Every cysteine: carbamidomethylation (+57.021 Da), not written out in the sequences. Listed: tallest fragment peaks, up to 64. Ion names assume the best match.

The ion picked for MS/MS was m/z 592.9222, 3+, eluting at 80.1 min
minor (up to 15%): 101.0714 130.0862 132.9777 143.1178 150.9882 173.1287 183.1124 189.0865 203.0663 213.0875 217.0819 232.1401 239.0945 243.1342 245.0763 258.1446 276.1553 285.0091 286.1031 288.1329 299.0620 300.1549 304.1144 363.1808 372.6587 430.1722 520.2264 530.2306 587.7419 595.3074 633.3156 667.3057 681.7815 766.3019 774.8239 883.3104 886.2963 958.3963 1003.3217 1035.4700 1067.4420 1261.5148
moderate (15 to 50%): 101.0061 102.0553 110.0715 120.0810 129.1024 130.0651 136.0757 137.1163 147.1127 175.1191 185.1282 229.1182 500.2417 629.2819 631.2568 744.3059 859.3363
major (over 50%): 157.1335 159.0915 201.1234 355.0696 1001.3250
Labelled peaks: imm. E (102.0553), imm. H (110.0715), imm. W (159.0915), y1 (175.1191), a2 (201.1234), b2 (229.1182), y2 (232.1401), int. TSD-H2O (286.1031), int. TSD (304.1144), y3 (363.1808), y6^2 (372.6587), y7^2 (430.1722), y4 (500.2417), y9^2 (530.2306), y10^2 (587.7419), y5 (629.2819), y11^2 (631.2568), y12^2 (681.7815), y6 (744.3059), y13-NH3^2 (766.3019), y13^2 (774.8239), y7 (859.3363), y8 (958.3963), y11 (1261.5148)
Candidate: VEWTSDTVDN[Deamidated]EHMGR
Confidence: near certain
Modified residues: deamidation on N10 | Chemical formula: C73H109N21O29S | Calculated monoisotopic mass: 1775.7421 Da | Share of listed intensity explained: 42% | Source protein: E3 ubiquitin-protein ligase PPP1R11 (PPP1R11, O60927) | Protein's organism: Homo sapiens | Precursor neutral mass: 1775.745 Da | Residues whose order the peaks leave open: V1-E2

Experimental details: Species sampled: Homo sapiens. Sample details: material: prostate tissue, formalin-fixed paraffin-embedded; method: Super-SILAC spike-in standard, SAX fractionation, Q Exactive; extract: whole cell protein extract, FASP digest. Digestion of the proteins employed trypsin. Fragmentation was done with HCD.